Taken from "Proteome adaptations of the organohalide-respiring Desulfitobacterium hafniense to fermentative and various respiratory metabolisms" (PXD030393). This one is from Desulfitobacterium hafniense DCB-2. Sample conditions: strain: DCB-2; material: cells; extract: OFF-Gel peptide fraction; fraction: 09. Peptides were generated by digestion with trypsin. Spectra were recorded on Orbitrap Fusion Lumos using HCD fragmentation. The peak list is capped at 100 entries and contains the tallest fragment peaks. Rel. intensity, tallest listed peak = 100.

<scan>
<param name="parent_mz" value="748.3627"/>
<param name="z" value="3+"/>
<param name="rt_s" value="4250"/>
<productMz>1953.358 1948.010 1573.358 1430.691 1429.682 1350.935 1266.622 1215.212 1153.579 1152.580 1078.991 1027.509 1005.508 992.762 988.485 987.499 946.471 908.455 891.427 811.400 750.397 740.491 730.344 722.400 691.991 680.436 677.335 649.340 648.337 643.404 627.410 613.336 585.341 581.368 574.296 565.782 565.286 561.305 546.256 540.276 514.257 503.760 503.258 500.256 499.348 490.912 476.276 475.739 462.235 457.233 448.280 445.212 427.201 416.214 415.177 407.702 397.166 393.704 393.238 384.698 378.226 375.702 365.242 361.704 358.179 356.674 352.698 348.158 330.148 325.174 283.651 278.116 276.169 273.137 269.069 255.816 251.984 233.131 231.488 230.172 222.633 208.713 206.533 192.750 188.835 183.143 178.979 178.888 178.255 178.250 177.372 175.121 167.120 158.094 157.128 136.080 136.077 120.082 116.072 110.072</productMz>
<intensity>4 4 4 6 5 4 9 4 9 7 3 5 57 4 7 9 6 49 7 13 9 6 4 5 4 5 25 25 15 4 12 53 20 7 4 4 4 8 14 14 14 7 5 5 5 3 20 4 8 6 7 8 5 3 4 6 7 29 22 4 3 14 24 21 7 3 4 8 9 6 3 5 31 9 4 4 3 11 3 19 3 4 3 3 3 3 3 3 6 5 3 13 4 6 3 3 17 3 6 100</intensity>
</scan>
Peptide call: [TMT6plex]-YM[Oxidation]HHYNFPPYSVGETR
Probability correct: 99%
Could also be: none found
Mods: a TMT 6/10/11-plex tag on the N-terminus and oxidation on M2 | Molecular formula: C100[13C]4H144N25[15N]O28S | Error: +8.6 ppm | Share of listed intensity explained: 65% | Protein: Polyribonucleotide nucleotidyltransferase (pnp, B8FR00) | Protein's organism: Desulfitobacterium hafniense | Neutral mass: 2242.066 Da | Order not shown by the fragments: G13-E14
Peak assignments:
ion	m/z
imm H	110.072
y9	1005.508
b3-CH4SO	613.336
y8	908.455
y2	276.169
b3	677.335
a3	649.340
a1	365.242
b1	393.238
b2-CH4SO	476.276
cleaved tag	230.172
imm Y	136.077
y6	648.337
b2	540.276
b6^2	546.256
y1	175.121
y7	811.400
y11	1266.622
internal-PYS-H2O	330.148
b4-CH4SO	750.397
y10 iso1	1153.579
y9-H2O	987.499
y5	561.305
y4-NH3	445.212
y4	462.235
internal-PYS	348.158
internal-PPY	358.179
y10	1152.580
y9-NH3	988.485
b12^2	891.427
y12 iso1	1430.691
b4^2	407.702
y1-NH3	158.094
internal-YN	278.116
y12	1429.682
y9^2	503.258
b6-CH4SO	1027.509
internal-HYN	415.177
imm F	120.082